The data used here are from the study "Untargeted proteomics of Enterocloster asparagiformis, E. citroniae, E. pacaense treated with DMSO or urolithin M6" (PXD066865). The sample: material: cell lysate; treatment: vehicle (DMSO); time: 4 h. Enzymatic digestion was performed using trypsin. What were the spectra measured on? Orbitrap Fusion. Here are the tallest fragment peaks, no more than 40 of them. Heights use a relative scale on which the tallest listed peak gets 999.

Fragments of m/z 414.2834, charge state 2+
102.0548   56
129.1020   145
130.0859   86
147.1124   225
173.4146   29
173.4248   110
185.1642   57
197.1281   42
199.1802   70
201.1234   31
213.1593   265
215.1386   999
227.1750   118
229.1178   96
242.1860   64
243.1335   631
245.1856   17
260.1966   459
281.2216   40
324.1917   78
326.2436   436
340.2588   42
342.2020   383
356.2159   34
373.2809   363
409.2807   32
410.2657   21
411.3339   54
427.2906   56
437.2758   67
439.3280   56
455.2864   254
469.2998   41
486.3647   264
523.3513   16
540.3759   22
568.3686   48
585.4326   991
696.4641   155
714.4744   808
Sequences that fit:
- LEVILLK (80%)
- IEVLLLK (15%)
Leucine and isoleucine cannot be told apart here.
Neutral mass: 826.552 Da
Annotated peaks for the first candidate:
- 102.0548: E immonium
- 129.1020: y1-H2O
- 130.0859: y1-NH3
- 147.1124: y1
- 185.1642: internal VI-CO
- 199.1802: internal IL-CO
- 201.1234: internal EV-CO
- 213.1593: internal VI
- 215.1386: a2
- 227.1750: internal IL
- 229.1178: internal EV
- 242.1860: y2-H2O
- 243.1335: b2
- 260.1966: y2
- 324.1917: b3-H2O
- 326.2436: internal VIL
- 340.2588: internal ILL
- 342.2020: b3
- 373.2809: y3
- 427.2906: a4
- 437.2758: b4-H2O
- 439.3280: internal VILL
- 455.2864: b4
- 486.3647: y4
- 540.3759: a5
- 568.3686: b5
- 585.4326: y5
- 696.4641: y6-H2O
- 714.4744: y6